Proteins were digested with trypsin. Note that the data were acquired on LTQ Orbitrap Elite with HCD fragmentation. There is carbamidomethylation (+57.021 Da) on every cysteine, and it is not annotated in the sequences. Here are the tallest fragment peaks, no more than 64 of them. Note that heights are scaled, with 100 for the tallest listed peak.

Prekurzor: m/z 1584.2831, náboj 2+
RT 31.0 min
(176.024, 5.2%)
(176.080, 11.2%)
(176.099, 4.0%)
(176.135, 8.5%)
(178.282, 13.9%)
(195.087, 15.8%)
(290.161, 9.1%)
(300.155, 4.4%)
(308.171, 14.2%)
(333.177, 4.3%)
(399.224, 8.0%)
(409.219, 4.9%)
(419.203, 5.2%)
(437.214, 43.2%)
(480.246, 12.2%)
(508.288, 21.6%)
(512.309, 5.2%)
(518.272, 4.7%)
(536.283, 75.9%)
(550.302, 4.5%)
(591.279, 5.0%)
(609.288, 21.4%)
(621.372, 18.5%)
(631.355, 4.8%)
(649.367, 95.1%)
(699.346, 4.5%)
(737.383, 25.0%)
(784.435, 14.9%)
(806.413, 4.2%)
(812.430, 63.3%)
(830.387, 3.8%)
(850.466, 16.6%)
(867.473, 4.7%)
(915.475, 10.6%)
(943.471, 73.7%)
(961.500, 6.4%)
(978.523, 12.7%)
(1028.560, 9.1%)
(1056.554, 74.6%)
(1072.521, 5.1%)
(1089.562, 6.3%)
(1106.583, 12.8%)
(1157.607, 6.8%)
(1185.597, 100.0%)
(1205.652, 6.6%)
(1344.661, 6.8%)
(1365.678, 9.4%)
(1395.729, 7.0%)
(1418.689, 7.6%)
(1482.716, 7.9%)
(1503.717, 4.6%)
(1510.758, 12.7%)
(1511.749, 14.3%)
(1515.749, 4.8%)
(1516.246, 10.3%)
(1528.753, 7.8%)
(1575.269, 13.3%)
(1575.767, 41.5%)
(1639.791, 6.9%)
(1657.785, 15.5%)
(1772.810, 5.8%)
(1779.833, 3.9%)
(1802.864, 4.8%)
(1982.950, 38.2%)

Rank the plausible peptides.
HGLEVIYMIEPIDEYCVQQLKEFEGK, strong

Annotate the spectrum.
b2: 195.09
b3-H2O: 290.16
internal-GLE: 300.16
b3: 308.17
y3: 333.18
internal-GLEV: 399.22
a4: 409.22
b4-H2O: 419.20
b4: 437.21
y4: 480.25
a5: 508.29
b5-H2O: 518.27
b5: 536.28
y5-H2O: 591.28
y5: 609.29
a6: 621.37
b6-H2O: 631.36
b6: 649.37
y6: 737.38
a7: 784.44
b7: 812.43
y7: 850.47
a8: 915.48
b8: 943.47
y8-NH3: 961.50
y8: 978.52
a9: 1028.56
b9: 1056.55
y9-NH3: 1089.56
y9: 1106.58
a10: 1157.61
b10: 1185.60
y10: 1205.65
b22(2+): 1344.66
y11: 1365.68
b12: 1395.73
b24(2+): 1482.72
b13: 1510.76
b13 isotope: 1511.75
y25(2+): 1515.75
y25(2+) isotope: 1516.25
y12: 1528.75
prec-H2O(2+): 1575.27
prec-NH3(2+): 1575.77
b14: 1639.79
y13: 1657.79
y14: 1772.81
b15: 1802.86
y16: 1982.95